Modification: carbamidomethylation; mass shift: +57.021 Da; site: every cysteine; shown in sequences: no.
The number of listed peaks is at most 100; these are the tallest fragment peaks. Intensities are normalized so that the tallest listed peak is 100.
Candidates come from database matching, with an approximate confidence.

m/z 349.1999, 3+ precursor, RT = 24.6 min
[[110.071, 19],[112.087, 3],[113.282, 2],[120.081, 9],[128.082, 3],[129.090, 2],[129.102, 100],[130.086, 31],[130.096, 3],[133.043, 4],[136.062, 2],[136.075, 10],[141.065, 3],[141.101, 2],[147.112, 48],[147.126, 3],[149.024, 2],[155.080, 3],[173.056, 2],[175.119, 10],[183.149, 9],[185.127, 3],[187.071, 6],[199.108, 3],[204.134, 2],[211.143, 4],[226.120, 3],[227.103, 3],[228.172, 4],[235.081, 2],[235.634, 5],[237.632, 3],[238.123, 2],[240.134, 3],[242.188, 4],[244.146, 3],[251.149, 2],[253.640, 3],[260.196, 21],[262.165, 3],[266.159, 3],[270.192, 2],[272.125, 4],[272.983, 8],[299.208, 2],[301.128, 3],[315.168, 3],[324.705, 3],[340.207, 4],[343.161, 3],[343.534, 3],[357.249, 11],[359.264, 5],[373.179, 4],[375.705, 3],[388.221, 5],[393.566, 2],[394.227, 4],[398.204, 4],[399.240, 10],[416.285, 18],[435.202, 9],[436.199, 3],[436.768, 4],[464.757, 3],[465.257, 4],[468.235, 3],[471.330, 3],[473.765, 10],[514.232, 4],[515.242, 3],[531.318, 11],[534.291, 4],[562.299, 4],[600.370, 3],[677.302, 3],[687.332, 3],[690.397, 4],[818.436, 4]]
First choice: VKADTN(+0.98)GVIK [near certain, 99%]
Modifications: deamidation on N6 | Molecular formula: C45H80N12O16 | Calculated monoisotopic mass: 1044.5815 Da | Precursor error: -3.5 ppm | Matched intensity: 54% | Backbone bonds with an ion: 8 of 9 | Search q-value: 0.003 | Protein's organism: Cricetulus griseus | Precursor neutral mass: 1044.578 Da
Fragment annotation:
129.102: y1-H2O
130.086: y1-NH3
141.101: b3-H2O^2+
147.112: y1
199.108: b4-NH3^2+
211.143: b2-NH3
228.172: b2
242.188: y2-H2O
260.196: y2
266.159: y5^2+
272.125: N(+0.98)GV internal
299.208: b3
315.168: KAD internal
359.264: y3
416.285: y4
464.757: y9-H2O^2+
465.257: y9-NH3^2+
473.765: y9^2+
531.318: y5
687.332: b7
818.436: y8

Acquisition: Biological source: Cricetulus griseus. The sample: strain: CHO-K1 (monoclonal antibody producing); material: cells; medium: SFM-II; treatment: temperature shift to 31 °C. Digestion of the proteins employed trypsin. Instrument: Orbitrap Eclipse, HCD.